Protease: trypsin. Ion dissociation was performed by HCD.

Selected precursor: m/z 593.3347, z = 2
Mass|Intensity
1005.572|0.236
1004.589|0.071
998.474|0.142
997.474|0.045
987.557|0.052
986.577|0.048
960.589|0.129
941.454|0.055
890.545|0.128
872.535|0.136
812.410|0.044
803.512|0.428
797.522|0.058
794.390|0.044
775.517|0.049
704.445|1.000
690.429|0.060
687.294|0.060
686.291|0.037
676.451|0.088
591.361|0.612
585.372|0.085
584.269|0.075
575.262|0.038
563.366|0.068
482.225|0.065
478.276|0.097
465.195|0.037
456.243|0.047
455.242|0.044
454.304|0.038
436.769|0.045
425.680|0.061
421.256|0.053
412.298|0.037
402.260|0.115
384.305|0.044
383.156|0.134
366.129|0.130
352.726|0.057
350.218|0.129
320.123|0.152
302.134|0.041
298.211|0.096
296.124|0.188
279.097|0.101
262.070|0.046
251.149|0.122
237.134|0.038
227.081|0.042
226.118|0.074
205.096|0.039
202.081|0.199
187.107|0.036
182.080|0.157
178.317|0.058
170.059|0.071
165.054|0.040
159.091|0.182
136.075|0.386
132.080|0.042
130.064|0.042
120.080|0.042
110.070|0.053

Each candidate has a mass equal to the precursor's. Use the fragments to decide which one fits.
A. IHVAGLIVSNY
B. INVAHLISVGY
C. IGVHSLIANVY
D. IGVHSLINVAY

IHVAGLIVSNY, candidate A.

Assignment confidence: 0.99
Ion assignments: {"y1": 182.080, "y2": 296.124, "y3": 383.156, "y4": 482.225, "b2": 251.149, "b3": 350.218, "b4": 421.256, "b5": 478.276, "b6": 591.361, "b7": 704.445, "b7++": 352.726, "b8": 803.512, "b8++": 402.260, "b9": 890.545, "b10": 1004.589, "y2-NH3": 279.097, "y3-NH3": 366.129, "y4-NH3": 465.195, "b9-H2O": 872.535, "b9-H2O++": 436.769, "b10-H2O": 986.577, "b10-NH3": 987.557, "a6": 563.366, "a7": 676.451, "a8": 775.517, "internal VS": 187.107, "internal SN": 202.081, "internal HV": 237.134, "imm H": 110.070, "imm Y": 136.075}